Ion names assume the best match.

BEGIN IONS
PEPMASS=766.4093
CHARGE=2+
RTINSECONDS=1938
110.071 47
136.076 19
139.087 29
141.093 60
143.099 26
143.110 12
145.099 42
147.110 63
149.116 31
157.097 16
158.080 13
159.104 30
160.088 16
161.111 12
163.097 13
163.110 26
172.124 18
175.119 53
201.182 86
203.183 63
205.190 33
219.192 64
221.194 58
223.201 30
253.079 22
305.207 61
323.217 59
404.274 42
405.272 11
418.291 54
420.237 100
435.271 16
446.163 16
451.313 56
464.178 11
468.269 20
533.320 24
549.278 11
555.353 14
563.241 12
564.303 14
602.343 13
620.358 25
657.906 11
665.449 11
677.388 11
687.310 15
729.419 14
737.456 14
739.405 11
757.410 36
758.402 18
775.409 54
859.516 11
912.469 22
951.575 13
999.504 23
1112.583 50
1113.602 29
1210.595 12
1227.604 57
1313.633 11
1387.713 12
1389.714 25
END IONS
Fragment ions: 175.12 y(1); 435.27 y(3); 564.30 y(4); 775.41 y(6); 912.47 y(7); 999.50 y(8); 1112.58 y(9); 420.24 b(1); 533.32 b(2); 620.36 b(3); 757.41 b(4); 549.28 b(7)++; 602.34 b(3)-H2O; 739.41 b(4)-H2O; 1227.60 b(8)-NH3; 729.42 a(4); 110.07 Imm-H
Ranking:
  [iTRAQ8plex]-DLSHPNEFIR: 99%
Elemental formula: C61[13C]7H106N19[15N]O20; Matched intensity: 30%; Bond coverage: 7 of 9; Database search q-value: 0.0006; Source protein: Coatomer subunit beta (C7M84_009834, A0A3R7PHF2); Location: 108-117; Precursor neutral mass: 1530.804 Da

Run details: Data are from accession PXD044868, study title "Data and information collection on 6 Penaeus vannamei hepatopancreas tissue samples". Sample source (organism): Penaeus vannamei. Experimental condition: material: hepatopancreas; treatment: white spot syndrome virus infection; time: 12 h post infection. Digested with trypsin. Instrument used: Q Exactive HF.